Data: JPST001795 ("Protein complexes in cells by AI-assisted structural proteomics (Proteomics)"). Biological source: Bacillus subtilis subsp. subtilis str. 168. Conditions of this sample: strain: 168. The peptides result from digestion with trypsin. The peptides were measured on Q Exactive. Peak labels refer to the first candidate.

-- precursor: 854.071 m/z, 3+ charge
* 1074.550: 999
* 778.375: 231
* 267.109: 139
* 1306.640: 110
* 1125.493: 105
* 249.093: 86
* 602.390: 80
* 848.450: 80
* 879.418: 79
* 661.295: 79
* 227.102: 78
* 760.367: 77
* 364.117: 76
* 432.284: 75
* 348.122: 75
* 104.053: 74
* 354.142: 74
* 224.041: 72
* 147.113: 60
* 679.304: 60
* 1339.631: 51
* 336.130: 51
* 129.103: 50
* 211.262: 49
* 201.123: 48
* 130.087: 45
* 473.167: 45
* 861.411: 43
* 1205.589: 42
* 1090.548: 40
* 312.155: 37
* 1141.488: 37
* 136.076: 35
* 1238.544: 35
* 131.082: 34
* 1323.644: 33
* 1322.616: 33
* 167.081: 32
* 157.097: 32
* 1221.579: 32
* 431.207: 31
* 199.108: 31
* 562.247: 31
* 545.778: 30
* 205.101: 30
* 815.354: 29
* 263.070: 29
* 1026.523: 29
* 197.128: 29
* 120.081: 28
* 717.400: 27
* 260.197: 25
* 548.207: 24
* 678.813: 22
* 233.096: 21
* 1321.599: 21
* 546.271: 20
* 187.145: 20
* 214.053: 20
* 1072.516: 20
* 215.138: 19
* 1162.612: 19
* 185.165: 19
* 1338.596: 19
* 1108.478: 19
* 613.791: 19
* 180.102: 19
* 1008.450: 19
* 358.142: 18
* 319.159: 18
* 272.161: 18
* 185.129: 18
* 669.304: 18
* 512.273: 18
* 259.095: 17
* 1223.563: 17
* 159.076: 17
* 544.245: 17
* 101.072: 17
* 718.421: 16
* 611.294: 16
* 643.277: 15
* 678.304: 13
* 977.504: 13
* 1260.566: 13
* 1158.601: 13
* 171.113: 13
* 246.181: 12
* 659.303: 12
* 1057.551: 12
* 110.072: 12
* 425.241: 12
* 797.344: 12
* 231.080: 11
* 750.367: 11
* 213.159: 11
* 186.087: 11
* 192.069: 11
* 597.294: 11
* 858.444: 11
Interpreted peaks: 104.053 = immonium M | 110.072 = immonium H | 129.103 = y1-H2O | 130.087 = y1-NH3 | 147.113 = y1 | 171.113 = GI internal | 185.129 = AL internal | 185.165 = LV-CO internal | 187.145 = IT-CO internal | 197.128 = IT-H2O internal | 199.108 = PE-CO internal | 201.123 = VT internal | 205.101 = TM-CO internal | 213.159 = LV internal | 215.138 = IT internal | 227.102 = PE internal | 231.080 = TM[Oxidation]-H2O internal | 233.096 = TM internal | 249.093 = TM[Oxidation] internal | 260.197 = y2 | 263.070 = M[Oxidation]D internal | 267.109 = b2 | 272.161 = GIT internal | 336.130 = b3-H2O | 354.142 = b3 | 358.142 = MPE internal | 364.117 = TM[Oxidation]D internal | 425.241 = PDLV internal | 431.207 = b8-H2O++ | 432.284 = y4 | 548.207 = b5-H2O | 562.247 = b10-H2O++ | 602.390 = y6 | 643.277 = PEMDGI internal | 661.295 = b6-H2O | 669.304 = b12-H2O++ | 678.304 = b12++ | 679.304 = b6 | 760.367 = b7-H2O | 778.375 = b7 | 848.450 = y8 | 861.411 = b8-H2O | 879.418 = b8 | 977.504 = y9 | 1008.450 = b9-H2O | 1074.550 = y10 | 1141.488 = b10 | 1205.589 = y11 | 1306.640 = y12
Sequences that fit:
- EHSPDLVTM[Oxidation]DITMPEMDGITALK (60%)
- EHSPDLVTMDITM[Oxidation]PEMDGITALK (40%)
These differ only in where the modification sits.
Organism: Bacillus subtilis
Precursor neutral mass: 2559.191 Da